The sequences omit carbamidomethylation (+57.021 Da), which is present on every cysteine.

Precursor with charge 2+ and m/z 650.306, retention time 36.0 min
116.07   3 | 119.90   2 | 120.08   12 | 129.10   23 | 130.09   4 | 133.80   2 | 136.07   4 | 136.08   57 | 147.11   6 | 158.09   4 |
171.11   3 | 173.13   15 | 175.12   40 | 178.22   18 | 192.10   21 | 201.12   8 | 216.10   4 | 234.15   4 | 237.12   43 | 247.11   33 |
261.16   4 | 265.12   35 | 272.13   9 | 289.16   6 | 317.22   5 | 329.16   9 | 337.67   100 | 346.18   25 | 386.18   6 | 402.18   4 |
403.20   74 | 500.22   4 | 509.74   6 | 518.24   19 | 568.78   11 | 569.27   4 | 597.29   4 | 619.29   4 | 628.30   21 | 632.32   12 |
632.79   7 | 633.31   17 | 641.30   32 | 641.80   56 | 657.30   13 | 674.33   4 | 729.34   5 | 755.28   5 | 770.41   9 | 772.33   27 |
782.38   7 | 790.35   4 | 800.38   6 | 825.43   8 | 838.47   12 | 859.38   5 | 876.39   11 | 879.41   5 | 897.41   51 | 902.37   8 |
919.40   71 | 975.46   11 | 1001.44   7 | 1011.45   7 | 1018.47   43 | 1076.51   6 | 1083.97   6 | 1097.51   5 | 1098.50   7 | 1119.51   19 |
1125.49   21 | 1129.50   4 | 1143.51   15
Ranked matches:
* YTVFDRDNNR	firm
Chemical formula: C55H82N18O19
Matched intensity: 74%
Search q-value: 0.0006
Protein's organism: Homo sapiens
Termini: one end was not made by the enzyme
Order not fixed by the main ion series: V3-D5
Interpreted peaks: {"120.08": "Imm-F", "136.08": "Imm-Y", "158.09": "y1-NH3", "173.13": "internal TV-CO", "175.12": "y1", "201.12": "internal TV", "237.12": "a2", "247.11": "b2-H2O", "265.12": "b2", "272.13": "y2-NH3", "289.16": "y2", "329.16": "y5-NH3^2+", "337.67": "y5^2+", "346.18": "b3-H2O", "386.18": "y3-NH3", "403.20": "y3", "500.22": "y4-H2O", "509.74": "y8-NH3^2+", "518.24": "y4", "568.78": "y9^2+", "641.30": "precursor-H2O^2+", "641.80": "precursor-NH3^2+", "657.30": "y5-NH3", "674.33": "y5", "772.33": "y6-NH3", "782.38": "b6", "897.41": "b7", "919.40": "y7-NH3", "1011.45": "b8", "1018.47": "y8-NH3", "1119.51": "y9-NH3", "1125.49": "b9"}

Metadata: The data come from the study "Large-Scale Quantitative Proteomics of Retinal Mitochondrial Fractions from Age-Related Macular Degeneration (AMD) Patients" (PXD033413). The analysed material came from Homo sapiens. The sample: material: retinal pigment epithelium, organelle-enriched fraction; clinical group: early AMD (Minnesota Grading System stage 2). Protease: trypsin. The experiment used Orbitrap Fusion Lumos as its mass spectrometer.